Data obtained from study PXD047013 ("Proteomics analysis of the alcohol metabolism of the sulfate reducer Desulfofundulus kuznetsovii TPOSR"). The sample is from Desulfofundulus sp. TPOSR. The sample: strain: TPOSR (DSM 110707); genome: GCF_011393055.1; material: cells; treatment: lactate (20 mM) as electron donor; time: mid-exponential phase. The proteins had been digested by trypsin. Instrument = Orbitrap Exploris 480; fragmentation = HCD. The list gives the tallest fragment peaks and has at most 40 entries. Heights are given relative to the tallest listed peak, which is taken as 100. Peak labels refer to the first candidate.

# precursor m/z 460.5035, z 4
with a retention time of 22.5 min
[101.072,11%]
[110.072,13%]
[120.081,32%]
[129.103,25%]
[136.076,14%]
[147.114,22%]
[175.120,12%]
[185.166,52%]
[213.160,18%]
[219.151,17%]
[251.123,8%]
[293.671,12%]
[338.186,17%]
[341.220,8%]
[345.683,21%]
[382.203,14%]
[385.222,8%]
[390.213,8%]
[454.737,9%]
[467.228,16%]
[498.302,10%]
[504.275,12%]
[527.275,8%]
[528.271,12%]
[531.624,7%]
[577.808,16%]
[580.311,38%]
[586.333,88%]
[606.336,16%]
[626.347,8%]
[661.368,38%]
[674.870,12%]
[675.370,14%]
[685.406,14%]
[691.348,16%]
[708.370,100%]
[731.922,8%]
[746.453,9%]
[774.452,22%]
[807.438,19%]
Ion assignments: 586.333 = y5, 120.081 = F immonium, 219.151 = a2, 577.808 = b10++, 606.336 = y11++, 675.370 = y12++ M+1, 685.406 = y6, 110.072 = H immonium, 674.870 = y12++, 175.120 = y1, 293.671 = y5++, 101.072 = Q immonium, 390.213 = y3, 531.624 = y14+++
Leading candidate: VFMLHGFGHKVPVQSR - fairly high
Formula: C85H131N25O19S
Calculated mass: 1837.9774 Da
Precursor mass error: +4.1 ppm
Bonds covered: 7 of 15
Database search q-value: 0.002
Cleavage: one end was not made by the enzyme
Stretches of unproven order: V1-F2, M3-L4, G6-K10, P12-V13, Q14-S15